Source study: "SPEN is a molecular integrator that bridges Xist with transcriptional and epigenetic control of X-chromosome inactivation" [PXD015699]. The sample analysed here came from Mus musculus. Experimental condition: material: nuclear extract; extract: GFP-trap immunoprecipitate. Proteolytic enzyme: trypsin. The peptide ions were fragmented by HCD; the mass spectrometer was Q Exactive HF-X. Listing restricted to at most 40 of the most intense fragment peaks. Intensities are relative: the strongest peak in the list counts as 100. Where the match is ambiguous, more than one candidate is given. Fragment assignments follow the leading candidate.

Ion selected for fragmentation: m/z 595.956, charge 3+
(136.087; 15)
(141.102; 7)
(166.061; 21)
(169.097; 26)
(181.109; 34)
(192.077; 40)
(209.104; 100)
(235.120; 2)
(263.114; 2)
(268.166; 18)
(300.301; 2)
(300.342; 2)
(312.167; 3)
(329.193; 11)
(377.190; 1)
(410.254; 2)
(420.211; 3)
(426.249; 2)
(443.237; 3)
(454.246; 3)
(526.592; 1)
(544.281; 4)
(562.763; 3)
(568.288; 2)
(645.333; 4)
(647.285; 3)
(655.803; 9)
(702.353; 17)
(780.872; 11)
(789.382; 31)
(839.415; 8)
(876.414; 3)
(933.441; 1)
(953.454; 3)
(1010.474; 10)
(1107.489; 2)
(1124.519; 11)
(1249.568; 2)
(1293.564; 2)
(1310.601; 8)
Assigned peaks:
329.193 → y3
443.237 → y4
544.281 → y5
645.333 → y6
702.353 → y7
839.415 → y8
420.211 → y8 2+
953.454 → y9
1010.474 → y10
1124.519 → y11
562.763 → y11 2+
1310.601 → y12
655.803 → y12 2+
789.382 → y15 2+
526.592 → y15 3+
209.104 → b2
377.190 → b4
312.167 → y3-NH3
1107.489 → y11-NH3
1293.564 → y12-NH3
647.285 → y12-NH3 2+
780.872 → y15-NH3 2+
181.109 → a2
141.102 → internal-PA-CO
169.097 → internal-PA
235.120 → internal-HP
268.166 → internal-PAV
454.246 → internal-PAVW
568.288 → internal-PAVWN
Ranking:
* AHPAVWNGNHGTTNPGR, probability 99%
Elemental formula: C76H112N28O23; Monoisotopic mass: 1784.8455 Da; Cleavages seen: 12 of 16; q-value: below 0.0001; Organism: Mus musculus